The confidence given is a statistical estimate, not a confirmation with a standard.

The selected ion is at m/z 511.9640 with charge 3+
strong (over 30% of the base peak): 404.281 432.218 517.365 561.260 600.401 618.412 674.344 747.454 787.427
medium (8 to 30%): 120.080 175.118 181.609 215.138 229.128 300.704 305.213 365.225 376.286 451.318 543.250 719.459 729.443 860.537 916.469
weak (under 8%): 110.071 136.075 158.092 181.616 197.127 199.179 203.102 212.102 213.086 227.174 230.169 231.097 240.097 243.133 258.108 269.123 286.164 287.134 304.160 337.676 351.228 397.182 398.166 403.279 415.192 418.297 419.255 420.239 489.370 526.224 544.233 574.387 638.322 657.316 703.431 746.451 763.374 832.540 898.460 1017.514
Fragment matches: {"y1 +R": 175.118, "y2 +E": 304.160, "y3 +Q": 432.218, "y4 +E": 561.260, "y5 +L": 674.344, "y5 2+": 337.676, "y6 +L": 787.427, "y7 +E": 916.469, "y8 +T": 1017.514, "b1 +(+304.21)-V": 404.281, "b2 +L": 517.365, "b3 +T": 618.412, "b4 +E": 747.454, "b5 +L": 860.537, "y1-NH3": 158.092, "y2-NH3": 287.134, "y3-NH3": 415.192, "y4-H2O": 543.250, "y4-NH3": 544.233, "y5-NH3": 657.316, "y7-H2O": 898.460, "b3-H2O": 600.401, "b4-H2O": 729.443, "a1": 376.286, "a2": 489.370, "a4": 719.459, "a5": 832.540, "int LT-H2O": 197.127, "int LL-CO": 199.179, "int TE-CO": 203.102, "int TE-H2O": 213.086, "int LT": 215.138, "int LL": 227.174, "int TE": 231.097, "int EQ-H2O": 240.097, "int EL": 243.133, "int EQ": 258.108, "whole tag": 305.213}
Best hit: (+304.21)-VLTELLEQER 99%
Mods: a TMTpro tag on the N-terminus
Elemental formula: C61[13C]7H117N15[15N]2O22
Theoretical neutral mass: 1532.8735 Da
Error: -2.1 ppm
Bond coverage: 9 of 9
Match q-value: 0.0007
Protein match: Treacle protein (TCOF1, Q13428)
Neutral mass: 1532.870 Da

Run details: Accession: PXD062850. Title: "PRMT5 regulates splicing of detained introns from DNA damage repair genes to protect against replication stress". Species sampled: Homo sapiens. Experimental condition: material: Merkel cell carcinoma cells. The protein sample was treated with trypsin for digestion. Instrument and fragmentation method: Orbitrap Eclipse, HCD.